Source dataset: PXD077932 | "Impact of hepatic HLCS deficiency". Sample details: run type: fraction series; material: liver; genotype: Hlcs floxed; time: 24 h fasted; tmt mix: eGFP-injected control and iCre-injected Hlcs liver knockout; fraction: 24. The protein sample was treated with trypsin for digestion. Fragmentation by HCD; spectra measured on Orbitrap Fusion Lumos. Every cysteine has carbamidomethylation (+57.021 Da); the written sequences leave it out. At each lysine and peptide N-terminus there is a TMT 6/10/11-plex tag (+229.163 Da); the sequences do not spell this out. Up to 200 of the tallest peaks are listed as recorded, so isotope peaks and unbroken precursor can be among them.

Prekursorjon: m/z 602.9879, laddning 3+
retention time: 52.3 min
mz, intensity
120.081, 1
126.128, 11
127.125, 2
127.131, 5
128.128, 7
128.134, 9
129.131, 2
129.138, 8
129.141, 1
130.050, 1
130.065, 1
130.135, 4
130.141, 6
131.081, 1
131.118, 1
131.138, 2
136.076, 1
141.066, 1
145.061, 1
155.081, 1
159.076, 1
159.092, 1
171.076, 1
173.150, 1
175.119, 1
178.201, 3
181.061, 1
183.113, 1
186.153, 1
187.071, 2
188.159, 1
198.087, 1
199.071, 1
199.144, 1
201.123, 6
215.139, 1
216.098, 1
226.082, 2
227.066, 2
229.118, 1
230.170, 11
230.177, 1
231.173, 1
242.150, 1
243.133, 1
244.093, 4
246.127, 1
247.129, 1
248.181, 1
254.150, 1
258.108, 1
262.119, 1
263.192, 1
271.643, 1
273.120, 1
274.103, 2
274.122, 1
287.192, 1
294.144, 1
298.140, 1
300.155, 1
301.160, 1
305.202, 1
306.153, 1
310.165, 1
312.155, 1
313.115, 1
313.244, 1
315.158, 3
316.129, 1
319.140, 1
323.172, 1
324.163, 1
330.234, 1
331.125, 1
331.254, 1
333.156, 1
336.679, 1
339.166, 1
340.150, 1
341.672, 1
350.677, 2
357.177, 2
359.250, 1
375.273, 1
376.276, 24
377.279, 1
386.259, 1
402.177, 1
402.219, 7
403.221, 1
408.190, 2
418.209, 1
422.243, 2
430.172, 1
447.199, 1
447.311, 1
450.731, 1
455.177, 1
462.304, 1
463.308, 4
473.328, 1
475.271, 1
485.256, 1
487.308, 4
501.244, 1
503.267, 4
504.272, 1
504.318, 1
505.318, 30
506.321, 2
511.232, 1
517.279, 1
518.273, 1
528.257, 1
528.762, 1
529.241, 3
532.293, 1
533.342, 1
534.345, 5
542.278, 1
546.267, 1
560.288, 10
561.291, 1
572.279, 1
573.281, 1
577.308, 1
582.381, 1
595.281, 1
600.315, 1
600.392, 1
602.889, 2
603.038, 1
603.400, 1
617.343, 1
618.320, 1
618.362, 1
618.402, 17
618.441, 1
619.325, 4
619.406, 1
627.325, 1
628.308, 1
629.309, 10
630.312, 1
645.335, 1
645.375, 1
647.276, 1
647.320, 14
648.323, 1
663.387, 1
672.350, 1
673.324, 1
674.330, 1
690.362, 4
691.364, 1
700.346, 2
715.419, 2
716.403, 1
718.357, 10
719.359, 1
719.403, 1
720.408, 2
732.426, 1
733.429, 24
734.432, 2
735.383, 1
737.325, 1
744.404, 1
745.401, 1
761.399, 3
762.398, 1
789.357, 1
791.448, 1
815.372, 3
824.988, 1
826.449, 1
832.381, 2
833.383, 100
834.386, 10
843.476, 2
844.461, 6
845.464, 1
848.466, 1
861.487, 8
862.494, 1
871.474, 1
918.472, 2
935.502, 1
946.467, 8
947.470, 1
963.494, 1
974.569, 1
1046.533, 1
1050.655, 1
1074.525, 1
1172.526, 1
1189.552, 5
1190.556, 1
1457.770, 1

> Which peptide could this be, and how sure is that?
#1 GDTGSADIQDLEK (99%)

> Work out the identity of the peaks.
126.128 reporter
127.125 reporter
127.131 reporter
128.128 reporter
128.134 reporter
129.131 reporter
129.138 reporter
129.141 reporter
130.135 reporter
130.141 reporter
131.081 internal-TG-CO
131.138 reporter
141.066 internal-TG-H2O
145.061 internal-GS
159.076 internal-TG
187.071 internal-AD
198.087 internal-GSA-H2O
201.123 internal-DI-CO
215.139 internal-LE-CO
216.098 internal-GSA
229.118 internal-DI
230.170 whole tag
231.173 whole tag isotope
242.150 internal-IQ
243.133 internal-LE
244.093 internal-QD
274.103 internal-DTG
287.192 b1
300.155 internal-ADI
331.125 internal-GSAD
357.177 internal-DIQ
359.250 y1-NH3
376.276 y1
377.279 y1 isotope
402.219 b2
403.221 b2 isotope
422.243 y5-H2O++
475.271 a3
485.256 b3-H2O
487.308 y2-H2O
503.267 b3
504.272 b3 isotope
505.318 y2
506.321 y2 isotope
532.293 a4
542.278 b4-H2O
560.288 b4
561.291 b4 isotope
600.392 y3-H2O
618.402 y3
619.325 a5
619.406 y3 isotope
629.309 b5-H2O
630.312 b5-H2O isotope
647.320 b5
648.323 b5 isotope
690.362 a6
691.364 a6 isotope
700.346 b6-H2O
715.419 y4-H2O
716.403 y4-NH3
718.357 b6
719.359 b6 isotope
733.429 y4
734.432 y4 isotope
815.372 b7-H2O
833.383 b7
834.386 b7 isotope
843.476 y5-H2O
844.461 y5-NH3
845.464 y5-NH3 isotope
861.487 y5
862.494 y5 isotope
918.472 a8
946.467 b8
947.470 b8 isotope
974.569 y6
1046.533 a9
1074.525 b9
1172.526 b10-NH3
1189.552 b10
1190.556 b10 isotope

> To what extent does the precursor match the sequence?
Calculation gives m/z 602.9877, hence an error of +0.3 ppm.

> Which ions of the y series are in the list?
y1, y2, y3, y4, y5 and y6.

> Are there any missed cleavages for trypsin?
None.